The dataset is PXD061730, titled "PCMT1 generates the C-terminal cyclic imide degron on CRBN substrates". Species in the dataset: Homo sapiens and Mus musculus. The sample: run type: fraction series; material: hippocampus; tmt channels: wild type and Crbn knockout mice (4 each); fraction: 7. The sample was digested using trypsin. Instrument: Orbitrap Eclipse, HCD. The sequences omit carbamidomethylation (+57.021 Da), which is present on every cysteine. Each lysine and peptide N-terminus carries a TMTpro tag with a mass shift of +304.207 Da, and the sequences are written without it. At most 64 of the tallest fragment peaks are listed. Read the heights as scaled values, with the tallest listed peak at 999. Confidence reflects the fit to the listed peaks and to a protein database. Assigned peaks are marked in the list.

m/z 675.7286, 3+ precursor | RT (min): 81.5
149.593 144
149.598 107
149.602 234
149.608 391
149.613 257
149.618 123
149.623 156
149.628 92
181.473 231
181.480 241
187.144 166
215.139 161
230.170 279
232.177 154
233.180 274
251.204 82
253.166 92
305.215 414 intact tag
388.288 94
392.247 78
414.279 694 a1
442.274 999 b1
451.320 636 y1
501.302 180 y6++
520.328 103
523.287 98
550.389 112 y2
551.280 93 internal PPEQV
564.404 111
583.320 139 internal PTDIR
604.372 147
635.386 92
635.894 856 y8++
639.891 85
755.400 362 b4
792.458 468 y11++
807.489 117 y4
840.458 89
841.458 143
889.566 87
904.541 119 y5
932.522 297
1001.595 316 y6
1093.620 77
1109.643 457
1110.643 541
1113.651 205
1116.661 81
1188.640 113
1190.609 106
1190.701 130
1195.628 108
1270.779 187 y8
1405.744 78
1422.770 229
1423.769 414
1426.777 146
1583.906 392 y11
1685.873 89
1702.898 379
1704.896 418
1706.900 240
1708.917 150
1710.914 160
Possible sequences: {"HPTDIRPPEQVK": "99%"}
PTMs: only the fixed ones
Formula: C78[13C]14H151N21[15N]4O25
Theoretical neutral mass: 2024.1664 Da
Error: -1.2 ppm
Explained intensity: 41%
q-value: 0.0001
Source protein: Neurofilament heavy polypeptide (Nefh, P19246)
Location: 847-858